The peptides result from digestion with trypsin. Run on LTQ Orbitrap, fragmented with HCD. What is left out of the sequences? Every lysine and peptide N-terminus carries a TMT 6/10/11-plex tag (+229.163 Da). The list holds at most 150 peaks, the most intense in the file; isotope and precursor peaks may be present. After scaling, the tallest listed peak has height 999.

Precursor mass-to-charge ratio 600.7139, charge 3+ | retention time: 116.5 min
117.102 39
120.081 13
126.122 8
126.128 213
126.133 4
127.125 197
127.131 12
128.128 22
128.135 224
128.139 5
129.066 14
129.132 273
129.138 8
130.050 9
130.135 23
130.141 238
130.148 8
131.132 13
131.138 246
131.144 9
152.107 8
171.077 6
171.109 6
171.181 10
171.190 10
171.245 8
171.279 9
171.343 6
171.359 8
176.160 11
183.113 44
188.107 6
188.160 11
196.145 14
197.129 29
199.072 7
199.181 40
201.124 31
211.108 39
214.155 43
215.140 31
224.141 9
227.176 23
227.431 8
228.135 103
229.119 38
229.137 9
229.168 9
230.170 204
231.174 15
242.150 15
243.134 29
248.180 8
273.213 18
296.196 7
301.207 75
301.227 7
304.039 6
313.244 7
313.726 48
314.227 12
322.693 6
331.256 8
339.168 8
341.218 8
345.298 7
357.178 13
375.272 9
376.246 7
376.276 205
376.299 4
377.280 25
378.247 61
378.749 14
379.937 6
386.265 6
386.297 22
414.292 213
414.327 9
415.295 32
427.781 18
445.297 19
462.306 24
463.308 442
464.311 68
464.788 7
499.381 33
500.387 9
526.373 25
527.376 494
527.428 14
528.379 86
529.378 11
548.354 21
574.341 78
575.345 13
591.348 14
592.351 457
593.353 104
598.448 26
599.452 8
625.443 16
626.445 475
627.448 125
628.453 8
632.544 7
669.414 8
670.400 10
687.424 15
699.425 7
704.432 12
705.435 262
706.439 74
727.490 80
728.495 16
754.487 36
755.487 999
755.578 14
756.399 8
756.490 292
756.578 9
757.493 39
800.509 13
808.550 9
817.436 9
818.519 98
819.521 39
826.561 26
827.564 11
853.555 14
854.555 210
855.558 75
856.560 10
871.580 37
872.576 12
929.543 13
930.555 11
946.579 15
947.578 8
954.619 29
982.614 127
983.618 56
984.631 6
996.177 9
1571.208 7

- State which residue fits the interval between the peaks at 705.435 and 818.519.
  The observed gap, 113.084, agrees with the residue mass of leucine or isoleucine (L/I), 113.084.

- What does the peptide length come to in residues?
  Residues: 12.

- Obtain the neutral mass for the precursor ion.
  Result 1799.120 Da; calc: (m/z − 1.00728) × 3.

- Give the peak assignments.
  126.122	reporter
126.128	reporter
126.133	reporter
127.125	reporter
127.131	reporter
128.128	reporter
128.135	reporter
128.139	reporter
129.132	reporter
129.138	reporter
130.135	reporter
130.141	reporter
130.148	reporter
131.132	reporter
131.138	reporter
131.144	reporter
199.181	int. LL-CO
201.124	int. VE-CO
211.108	int. VE-H2O
214.155	int. QL-CO
215.140	int. LE-CO
227.176	int. LL
228.135	int. VQ
229.119	int. VE
229.137	int. VQ iso1
230.170	whole tag
231.174	whole tag iso1
242.150	int. QL
243.134	int. LE
273.213	a(1)
301.207	b(1)
339.168	int. EVQ-H2O
341.218	int. VQL
357.178	int. EVQ
376.276	y(1)
377.280	y(1) iso1
386.297	a(2)
414.292	b(2)
415.295	b(2) iso1
445.297	y(2)-H2O
463.308	y(2)
464.311	y(2) iso1
464.788	y(6)-H2O^2
499.381	a(3)
500.387	a(3) iso1
527.376	b(3)
528.379	b(3) iso1
529.378	b(3) iso2
574.341	y(3)-H2O
575.345	y(3)-H2O iso1
592.351	y(3)
593.353	y(3) iso1
598.448	a(4)
599.452	a(4) iso1
626.445	b(4)
627.448	b(4) iso1
628.453	b(4) iso2
687.424	y(4)-H2O
705.435	y(4)
706.439	y(4) iso1
727.490	a(5)
728.495	a(5) iso1
755.487	b(5)
756.490	b(5) iso1
757.493	b(5) iso2
800.509	y(5)-H2O
818.519	y(5)
819.521	y(5) iso1
826.561	a(6)
827.564	a(6) iso1
854.555	b(6)
855.558	b(6) iso1
856.560	b(6) iso2
929.543	y(6)-NH3
946.579	y(6)
947.578	y(6) iso1
954.619	a(7)
982.614	b(7)
983.618	b(7) iso1
984.631	b(7) iso2

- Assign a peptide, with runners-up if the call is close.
  #1 ALLVEVQLLESK, 99%

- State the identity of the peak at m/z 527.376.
  The ion at m/z 527.376 is b(3), corresponding to the first 3 residues (ALL), charge 1+.

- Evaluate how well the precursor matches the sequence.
  Calculated m/z 600.7131 implies an error of +1.4 ppm.